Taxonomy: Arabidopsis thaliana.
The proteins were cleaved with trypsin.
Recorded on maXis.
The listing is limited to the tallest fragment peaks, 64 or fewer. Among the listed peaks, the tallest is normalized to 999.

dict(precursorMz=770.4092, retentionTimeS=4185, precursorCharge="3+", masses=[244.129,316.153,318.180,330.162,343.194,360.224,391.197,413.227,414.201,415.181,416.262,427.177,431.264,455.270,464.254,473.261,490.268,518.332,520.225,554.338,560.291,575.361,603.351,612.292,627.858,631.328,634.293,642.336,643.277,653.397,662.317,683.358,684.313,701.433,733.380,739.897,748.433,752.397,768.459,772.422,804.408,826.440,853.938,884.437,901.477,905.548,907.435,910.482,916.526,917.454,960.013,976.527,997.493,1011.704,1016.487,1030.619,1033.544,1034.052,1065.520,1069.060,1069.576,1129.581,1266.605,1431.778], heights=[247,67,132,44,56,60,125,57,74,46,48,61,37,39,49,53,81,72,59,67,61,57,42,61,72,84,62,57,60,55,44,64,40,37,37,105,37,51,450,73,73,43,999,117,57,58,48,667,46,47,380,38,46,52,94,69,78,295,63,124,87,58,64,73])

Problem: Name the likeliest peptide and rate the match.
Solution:
  TAAFVLPMIVHIMDQPELQR (0.99)

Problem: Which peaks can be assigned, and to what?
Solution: [(853.938, "y14^2+"), (910.482, "y15^2+"), (960.013, "y16^2+"), (244.129, "b3"), (318.180, "internal-AFV"), (391.197, "b4"), (1069.060, "y18^2+"), (739.897, "y12^2+"), (1016.487, "y8"), (490.268, "b5"), (1033.544, "y17^2+"), (1266.605, "y10"), (683.358, "y11^2+"), (1129.581, "y9"), (901.477, "y15-H2O^2+"), (752.397, "y6-H2O"), (416.262, "y3"), (603.351, "b6"), (455.270, "internal-LPMI"), (431.264, "internal-AFVL")]

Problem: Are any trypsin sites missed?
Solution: None were missed.

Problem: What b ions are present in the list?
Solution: b3, b4, b5 and b6.

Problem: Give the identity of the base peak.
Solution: m/z: 853.938 | Ion: y14^2+ | Description: the last 14 residues (PMIVHIMDQPELQR), charge 2+

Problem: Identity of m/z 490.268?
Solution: It is b5 at m/z 490.268: the first 5 residues (TAAFV), charge 1+.